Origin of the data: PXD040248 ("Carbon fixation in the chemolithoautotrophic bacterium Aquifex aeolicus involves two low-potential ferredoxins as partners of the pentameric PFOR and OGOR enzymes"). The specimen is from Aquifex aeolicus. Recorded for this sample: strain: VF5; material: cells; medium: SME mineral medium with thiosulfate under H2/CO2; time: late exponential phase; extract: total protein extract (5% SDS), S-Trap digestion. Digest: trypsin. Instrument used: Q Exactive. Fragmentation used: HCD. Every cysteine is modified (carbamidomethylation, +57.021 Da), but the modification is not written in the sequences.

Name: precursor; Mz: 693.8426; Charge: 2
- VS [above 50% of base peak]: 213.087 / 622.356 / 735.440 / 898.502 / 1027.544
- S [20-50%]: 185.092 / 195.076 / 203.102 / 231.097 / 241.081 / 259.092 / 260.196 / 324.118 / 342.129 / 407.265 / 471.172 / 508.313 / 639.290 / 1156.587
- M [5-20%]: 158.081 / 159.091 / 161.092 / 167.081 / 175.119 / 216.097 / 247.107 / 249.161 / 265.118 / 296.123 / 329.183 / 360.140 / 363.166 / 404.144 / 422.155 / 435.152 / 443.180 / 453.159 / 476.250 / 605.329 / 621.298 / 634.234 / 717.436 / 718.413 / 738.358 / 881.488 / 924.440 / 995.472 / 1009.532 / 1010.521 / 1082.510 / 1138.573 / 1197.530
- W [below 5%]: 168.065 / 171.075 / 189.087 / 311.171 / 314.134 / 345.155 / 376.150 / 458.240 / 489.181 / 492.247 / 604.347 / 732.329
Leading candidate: ETEEYINTFLK, 99%
Elemental formula: C63H95N13O22 | Explained intensity: 73% | Residues the ladder does not order: E1-T2, L10-K11
Assignments: 203.102 is a2 | 213.087 is b2-H2O | 216.097 is int(NT) | 231.097 is b2 | 241.081 is int(EE-H2O) | 259.092 is int(EE) | 260.196 is y2 | 311.171 is int(INT-H2O) | 329.183 is int(INT) | 342.129 is b3-H2O | 345.155 is int(NTF-H2O) | 360.140 is b3 | 363.166 is int(NTF) | 404.144 is int(EEY-H2O) | 407.265 is y3 | 422.155 is int(EEY) | 471.172 is b4-H2O | 476.250 is int(INTF) | 489.181 is b4 | 492.247 is int(YINT) | 508.313 is y4 | 604.347 is y5-H2O | 605.329 is y5-NH3 | 622.356 is y5 | 634.234 is b5-H2O | 718.413 is y6-NH3 | 735.440 is y6 | 898.502 is y7 | 1009.532 is y8-H2O | 1010.521 is y8-NH3 | 1027.544 is y8 | 1138.573 is y9-H2O | 1156.587 is y9